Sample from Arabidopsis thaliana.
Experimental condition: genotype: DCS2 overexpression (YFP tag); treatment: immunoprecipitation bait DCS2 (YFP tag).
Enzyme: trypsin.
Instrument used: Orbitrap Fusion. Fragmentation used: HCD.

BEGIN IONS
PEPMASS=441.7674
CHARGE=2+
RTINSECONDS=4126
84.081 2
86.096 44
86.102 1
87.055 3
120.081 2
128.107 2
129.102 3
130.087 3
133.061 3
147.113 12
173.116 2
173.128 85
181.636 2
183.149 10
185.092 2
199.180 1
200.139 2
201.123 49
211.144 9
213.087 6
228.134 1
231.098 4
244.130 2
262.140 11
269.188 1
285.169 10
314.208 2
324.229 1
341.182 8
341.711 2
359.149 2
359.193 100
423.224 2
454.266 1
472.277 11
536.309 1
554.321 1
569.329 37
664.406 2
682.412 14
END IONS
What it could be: {"SLLPLPDK": 0.99}
Mods: none | Formula: C41H71N9O12 | Calculated monoisotopic mass: 881.5222 Da | Mass error: -2.2 ppm | Intensity explained: 94% | Bonds covered: 6 of 7 | Observed mass: 881.520 Da | Order not fixed by the main ion series: S1-L2
Peak annotations:
imm K-NH3 84.081
imm L/I 86.096
y1-H2O 129.102
y1-NH3 130.087
y1 147.113
a2 173.128
LP-CO internal 183.149
PD-CO internal 185.092
b2 201.123
LP internal 211.144
PD internal 213.087
y2-H2O 244.130
y2 262.140
y5++ 285.169
b3 314.208
LLP internal 324.229
y3-H2O 341.182
y6++ 341.711
y3 359.193
PLPD internal 423.224
y4-H2O 454.266
y4 472.277
y5 569.329
y6-H2O 664.406
y6 682.412